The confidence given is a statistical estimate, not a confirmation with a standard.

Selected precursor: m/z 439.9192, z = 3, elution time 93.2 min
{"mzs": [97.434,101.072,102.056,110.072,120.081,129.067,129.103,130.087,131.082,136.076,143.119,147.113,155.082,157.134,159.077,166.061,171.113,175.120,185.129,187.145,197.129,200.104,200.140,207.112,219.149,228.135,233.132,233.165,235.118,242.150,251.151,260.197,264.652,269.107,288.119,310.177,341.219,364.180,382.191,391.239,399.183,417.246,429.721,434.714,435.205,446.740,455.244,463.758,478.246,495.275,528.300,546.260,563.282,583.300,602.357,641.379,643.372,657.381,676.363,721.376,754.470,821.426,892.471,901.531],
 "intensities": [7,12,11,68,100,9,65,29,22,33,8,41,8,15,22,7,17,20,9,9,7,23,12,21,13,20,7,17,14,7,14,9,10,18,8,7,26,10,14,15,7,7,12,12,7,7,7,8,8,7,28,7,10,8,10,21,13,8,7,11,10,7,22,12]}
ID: LGAALAFNHIYK, 85%
Chemical formula: C63H96N16O15 | Precursor mass error: +8.8 ppm | Bonds covered: 6 of 11 | Source protein: DNA-dependent protein kinase catalytic subunit (Prkdc, P97313) | Location: 1073-1084 | Organism: Mus musculus | Precursor neutral mass: 1316.736 Da | Order not shown by the fragments: L1-G2, A4-L5, F7-I10
Peak assignments: immonium H 110.072, immonium F 120.081, y1-H2O 129.103, y1-NH3 130.087, immonium Y 136.076, a2 143.119, y1 147.113, b2 171.113, int. GAA 200.104, b3 242.150, y2 310.177, y7 2+ 446.740, y6 821.426, y7 892.471

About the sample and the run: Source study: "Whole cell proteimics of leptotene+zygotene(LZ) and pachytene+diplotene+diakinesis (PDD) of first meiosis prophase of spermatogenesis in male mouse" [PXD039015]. The sample was prepared from Mus musculus. Digestion enzyme: trypsin. Run on Q Exactive Plus, fragmented with HCD.